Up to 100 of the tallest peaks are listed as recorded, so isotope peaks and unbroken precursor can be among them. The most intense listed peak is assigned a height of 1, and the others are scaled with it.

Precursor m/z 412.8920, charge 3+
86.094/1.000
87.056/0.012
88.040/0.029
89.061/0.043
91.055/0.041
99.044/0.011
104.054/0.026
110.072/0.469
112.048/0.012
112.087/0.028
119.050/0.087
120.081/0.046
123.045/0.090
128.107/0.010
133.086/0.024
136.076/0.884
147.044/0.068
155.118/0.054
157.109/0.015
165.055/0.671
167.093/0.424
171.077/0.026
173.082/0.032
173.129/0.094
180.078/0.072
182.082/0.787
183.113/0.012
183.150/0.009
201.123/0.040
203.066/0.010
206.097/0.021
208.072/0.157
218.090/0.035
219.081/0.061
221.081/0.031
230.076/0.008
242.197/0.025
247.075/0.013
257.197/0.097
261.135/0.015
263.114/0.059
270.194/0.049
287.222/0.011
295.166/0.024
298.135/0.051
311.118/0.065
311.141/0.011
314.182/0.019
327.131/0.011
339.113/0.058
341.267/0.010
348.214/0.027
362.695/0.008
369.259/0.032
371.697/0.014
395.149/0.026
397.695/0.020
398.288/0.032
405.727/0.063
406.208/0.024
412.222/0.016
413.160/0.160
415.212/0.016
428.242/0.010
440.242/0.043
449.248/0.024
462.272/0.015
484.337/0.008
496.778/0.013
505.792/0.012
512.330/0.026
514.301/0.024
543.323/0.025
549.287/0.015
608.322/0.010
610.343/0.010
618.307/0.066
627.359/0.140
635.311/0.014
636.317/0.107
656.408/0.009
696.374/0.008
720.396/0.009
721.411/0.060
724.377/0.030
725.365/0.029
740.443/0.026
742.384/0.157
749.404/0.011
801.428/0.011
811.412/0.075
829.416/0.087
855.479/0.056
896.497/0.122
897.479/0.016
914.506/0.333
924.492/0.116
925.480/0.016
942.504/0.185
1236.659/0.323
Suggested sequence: RLKNDDSLLY, almost certain, 99%
Modifications: none | Monoisotopic mass: 1235.6510 Da | Mass error: +2.6 ppm | Intensity explained: 42% | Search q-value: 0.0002 | Measured neutral mass: 1235.654 Da | Stretches of unproven order: R1-L2
Marked peaks:
- immonium Y, 136.076
- y_1, 182.082
- a_8, 914.506
- p, 1236.659
- b_8, 942.504
- b_6, 742.384
- b_5, 627.359
- b_8-H2O, 924.492
- int SL-CO, 173.129
- b_7, 829.416
- b_7-H2O, 811.412
- b_2, 270.194
- int SL, 201.123
- b_3, 398.288
- b_6-H2O, 724.377
- immonium D, 88.040
- b_6-NH3, 725.365
- immonium R-NH3, 112.087
- b_4, 512.330
- a_2, 242.197
- y_2, 295.166
- b_7-H2O^2+, 406.208
- b_5^2+, 314.182
- b_8-NH3, 925.480
- b_7^2+, 415.212
- b_6^2+, 371.697
- immonium N, 87.056
- int SL-H2O, 183.113
- a_7, 801.428
- int DS, 203.066
- int ND, 230.076
- a_4, 484.337
- b_6-H2O^2+, 362.695

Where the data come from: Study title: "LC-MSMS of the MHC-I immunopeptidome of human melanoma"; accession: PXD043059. Taxon: Homo sapiens. Recorded for this sample: extract: MHC class I immunoprecipitated peptides. These are peptides measured without any protease digest. Acquisition instrument: orbitrap.